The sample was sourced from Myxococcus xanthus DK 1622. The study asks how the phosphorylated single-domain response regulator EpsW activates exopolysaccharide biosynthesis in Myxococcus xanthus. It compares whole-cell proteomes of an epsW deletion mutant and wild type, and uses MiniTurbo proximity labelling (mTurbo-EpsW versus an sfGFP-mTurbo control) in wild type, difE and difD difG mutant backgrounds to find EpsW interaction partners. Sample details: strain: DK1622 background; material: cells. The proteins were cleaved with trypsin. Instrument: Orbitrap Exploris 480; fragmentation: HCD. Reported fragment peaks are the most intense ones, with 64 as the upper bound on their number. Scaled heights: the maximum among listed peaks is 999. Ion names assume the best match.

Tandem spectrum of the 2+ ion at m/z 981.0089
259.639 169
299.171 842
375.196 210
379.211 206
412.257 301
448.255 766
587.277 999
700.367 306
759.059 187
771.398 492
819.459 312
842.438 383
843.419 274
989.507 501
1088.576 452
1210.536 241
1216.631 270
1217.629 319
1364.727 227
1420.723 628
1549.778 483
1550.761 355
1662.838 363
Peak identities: 375.196 is y3, 587.277 is y5, 700.367 is y6, 771.398 is y7, 842.438 is y8, 989.507 is y9, 1088.576 is y10, 1216.631 is y11, 1420.723 is y13, 1549.778 is y14, 1662.838 is y15, 299.171 is b3, 412.257 is b4, 1217.629 is y11 isotope
Putative peptide: NALLEGFQVFAALPDEAR
Posterior probability: 99%
Could also be: none in contention
Modifications: none; Chemical formula: C89H137N23O27; Calculated mass: 1960.0054 Da; Precursor mass error: -1.1 ppm; Bond coverage: 11 of 17; Protein: Pentapeptide repeat protein (MXAN_5913, Q1CZX3); Protein's organism: Myxococcus xanthus; Observed mass: 1960.003 Da